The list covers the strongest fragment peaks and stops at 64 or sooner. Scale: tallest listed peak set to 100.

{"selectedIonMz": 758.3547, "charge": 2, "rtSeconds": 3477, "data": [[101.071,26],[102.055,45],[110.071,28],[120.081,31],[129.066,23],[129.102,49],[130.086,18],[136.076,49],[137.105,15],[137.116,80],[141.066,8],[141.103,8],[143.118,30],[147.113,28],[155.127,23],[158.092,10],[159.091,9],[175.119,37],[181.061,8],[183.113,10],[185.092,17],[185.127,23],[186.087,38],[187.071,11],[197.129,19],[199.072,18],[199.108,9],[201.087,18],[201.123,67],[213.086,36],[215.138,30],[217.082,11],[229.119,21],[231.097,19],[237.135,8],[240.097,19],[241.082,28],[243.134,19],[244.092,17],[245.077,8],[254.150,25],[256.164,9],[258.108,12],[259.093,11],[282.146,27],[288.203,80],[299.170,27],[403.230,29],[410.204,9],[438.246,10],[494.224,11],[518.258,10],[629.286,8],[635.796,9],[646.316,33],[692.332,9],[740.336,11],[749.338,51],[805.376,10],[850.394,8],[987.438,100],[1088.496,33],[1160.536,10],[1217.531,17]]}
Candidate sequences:
1) QGIETPEDQN(+0.98)DLR	98%
Modifications: deamidation on N10
Elemental formula: C61H98N18O27
Mass error: +6.6 ppm
Matched intensity: 39%
Bonds covered: 9 of 12
Protein: Splicing factor 1 (SF1, Q15637)
Location: 228-240
Measured neutral mass: 1514.695 Da
Assigned peaks: 101.071 -> a1+, 102.055 -> immonium E, 158.092 -> a2+, 175.119 -> y1+, 186.087 -> b2+, 282.146 -> b3-NH3+, 288.203 -> y2+, 299.170 -> b3+, 403.230 -> y3+, 410.204 -> b4-H2O+, 494.224 -> y8++, 518.258 -> y4+, 629.286 -> y5-NH3+, 646.316 -> y5+, 749.338 -> parent-H2O++, 987.438 -> y8+, 1088.496 -> y9+, 1217.531 -> y10+

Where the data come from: Material from Homo sapiens was analysed. Conditions of this sample: material: formalin-fixed paraffin-embedded tumor tissue; clinical group: diffuse large B-cell lymphoma; mixed: patient tumor and super-SILAC cell line standard; extract: tryptic peptides, strong anion exchange fractionation. The protein sample was treated with trypsin for digestion. The peptide ions were fragmented by HCD.